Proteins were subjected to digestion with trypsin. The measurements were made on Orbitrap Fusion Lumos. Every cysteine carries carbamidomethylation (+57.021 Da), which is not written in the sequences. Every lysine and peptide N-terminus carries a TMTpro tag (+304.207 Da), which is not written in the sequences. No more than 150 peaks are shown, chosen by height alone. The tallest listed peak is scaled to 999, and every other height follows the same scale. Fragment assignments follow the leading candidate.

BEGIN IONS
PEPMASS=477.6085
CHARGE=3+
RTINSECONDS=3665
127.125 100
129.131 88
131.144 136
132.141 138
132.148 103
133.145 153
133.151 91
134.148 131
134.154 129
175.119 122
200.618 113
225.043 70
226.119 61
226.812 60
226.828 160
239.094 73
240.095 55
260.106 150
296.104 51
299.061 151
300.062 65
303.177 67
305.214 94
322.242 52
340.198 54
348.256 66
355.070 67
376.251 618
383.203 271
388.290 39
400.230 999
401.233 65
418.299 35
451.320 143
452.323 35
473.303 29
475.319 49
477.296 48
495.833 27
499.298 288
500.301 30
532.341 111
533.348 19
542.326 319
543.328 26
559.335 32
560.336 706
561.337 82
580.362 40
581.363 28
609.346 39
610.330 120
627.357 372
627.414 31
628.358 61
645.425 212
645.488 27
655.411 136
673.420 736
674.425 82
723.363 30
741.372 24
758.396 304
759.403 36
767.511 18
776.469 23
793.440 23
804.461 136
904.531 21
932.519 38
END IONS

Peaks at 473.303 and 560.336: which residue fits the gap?
A difference of 87.033 is observed; it matches serine (S), residue mass 87.032.

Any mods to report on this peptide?
No, nothing to report.

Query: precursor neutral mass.
1429.804 Da, from (m/z − 1.00728) × 3.

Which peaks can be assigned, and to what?
y(1) 175.119, y(3) 303.177, y(4) 400.230, y(4) 2+ 200.618, y(5) 499.298, y(6) 627.357, y(7) 758.396, b(1) 376.251, b(2) 473.303, b(3) 560.336, b(4) 673.420, b(5) 804.461, b(6) 932.519, y(4)-NH3 383.203, y(6)-NH3 610.330, y(7)-NH3 741.372, b(3)-H2O 542.326, b(4)-H2O 655.411, a(1) 348.256, a(3) 532.341, a(4) 645.425, a(5) 776.469, internal PGA 226.119, internal MQ 260.106, whole tag 305.214, tag reporter 127.125, tag reporter 129.131, tag reporter 131.144, tag reporter 132.141, tag reporter 132.148, tag reporter 133.145, tag reporter 133.151, tag reporter 134.148, tag reporter 134.154, y(4) isotope 401.233, y(5) isotope 500.301, a(3) isotope 533.348, b(3)-H2O isotope 543.328, b(3) isotope 561.337, y(6) isotope 628.358, b(4) isotope 674.425, y(7) isotope 759.403

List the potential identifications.
APSIMQVPGAR (0.99)

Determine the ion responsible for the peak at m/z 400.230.
The peak at m/z 400.230 is the ion y(4), which here means the last 4 residues (PGAR), charge 1+.

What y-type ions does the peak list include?
y1, y3, y4, y5, y6 and y7.